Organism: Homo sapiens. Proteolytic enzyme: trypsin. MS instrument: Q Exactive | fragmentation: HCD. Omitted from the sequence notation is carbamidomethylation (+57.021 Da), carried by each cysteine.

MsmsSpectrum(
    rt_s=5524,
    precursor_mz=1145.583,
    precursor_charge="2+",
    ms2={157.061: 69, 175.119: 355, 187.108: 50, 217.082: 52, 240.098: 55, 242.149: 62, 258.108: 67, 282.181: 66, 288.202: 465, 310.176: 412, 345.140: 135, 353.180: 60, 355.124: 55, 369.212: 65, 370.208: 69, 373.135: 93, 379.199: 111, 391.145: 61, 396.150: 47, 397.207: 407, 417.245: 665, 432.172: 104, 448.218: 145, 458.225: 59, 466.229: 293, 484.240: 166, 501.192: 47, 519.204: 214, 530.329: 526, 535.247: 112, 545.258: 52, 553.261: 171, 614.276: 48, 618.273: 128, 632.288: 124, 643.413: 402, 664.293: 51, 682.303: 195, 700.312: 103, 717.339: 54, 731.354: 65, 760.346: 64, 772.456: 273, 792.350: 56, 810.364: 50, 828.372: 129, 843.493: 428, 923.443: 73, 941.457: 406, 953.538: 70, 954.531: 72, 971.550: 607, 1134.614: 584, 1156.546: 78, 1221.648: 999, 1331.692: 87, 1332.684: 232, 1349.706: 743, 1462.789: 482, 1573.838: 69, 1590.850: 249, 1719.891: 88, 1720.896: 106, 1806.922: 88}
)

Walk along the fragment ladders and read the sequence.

Precursor (2+) at m/z 1145.583: neutral mass 2289.151 Da.

Take water plus a proton (19.018) as the start and read the y series from the C-terminus:
y1 175.119: +156.101 = R
y2 288.202: +113.083 = L/I
y3 417.245: +129.043 = E
y4 530.329: +113.084 = L/I
y5 643.413: +113.084 = L/I
y6 772.456: +129.043 = E
y7 843.493: +71.037 = A
y8 971.550: +128.057 = Q
y9 1134.614: +163.064 = Y
y10 1221.648: +87.034 = S
y11 1349.706: +128.058 = Q
y12 1462.789: +113.083 = L/I
y13 1590.850: +128.061 = Q
y14 1719.891: +129.041 = E
y15 1806.922: +87.031 = S
Delta (MH+ - last y): 483.24 = an unassigned stretch

b ladder, read from the N-terminal end, beginning with a proton (1.007):
b? 310.176: +309.169 = an unassigned stretch
b? 397.207: +87.031 = S
b? 484.240: +87.033 = S
b? 700.312: +216.072 = possibly D + T, or E + S
b? 828.372: +128.060 = Q
b? 941.457: +113.085 = L/I
b? 1156.546: +215.089 = possibly N + T, or Q + S

The steps fix {309.169}SSSEQLQSYQAELLELR, where a mass stands for residues that they leave open. Each L may be isoleucine.

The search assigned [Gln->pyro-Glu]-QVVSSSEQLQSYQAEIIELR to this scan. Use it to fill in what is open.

309.169: [Gln->pyro-Glu]-QVV, 309.169 by calculation
Its calculated mass is 2289.149 Da, and the precursor gives 2289.151.

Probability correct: 0.99
Identified fragments: y1 (175.119); y2 (288.202); y3 (417.245); y4 (530.329); y5 (643.413); y6 (772.456); y7 (843.493); y8 (971.550); y9 (1134.614); y10 (1221.648); y11 (1349.706); y12 (1462.789); y13 (1590.850); y14 (1719.891); y15 (1806.922); b3 (310.176); b4 (397.207); b5 (484.240); b7 (700.312); b8 (828.372); b9 (941.457); b11 (1156.546); y8-H2O (953.538); y8-NH3 (954.531); y11-H2O (1331.692); y11-NH3 (1332.684); b4-H2O (379.199); b5-H2O (466.229); b6-H2O (553.261); b7-H2O (682.303); b8-H2O (810.364); b9-H2O (923.443); a3 (282.181); a4 (369.212); internal-VS (187.108); internal-SE (217.082); internal-EQ-H2O (240.098); internal-QL (242.149); internal-EQ (258.108); internal-SEQ (345.140); internal-QLQ (370.208); internal-SSSE (391.145); internal-SSEQ (432.172); internal-SEQL (458.225); y14+i (1720.896)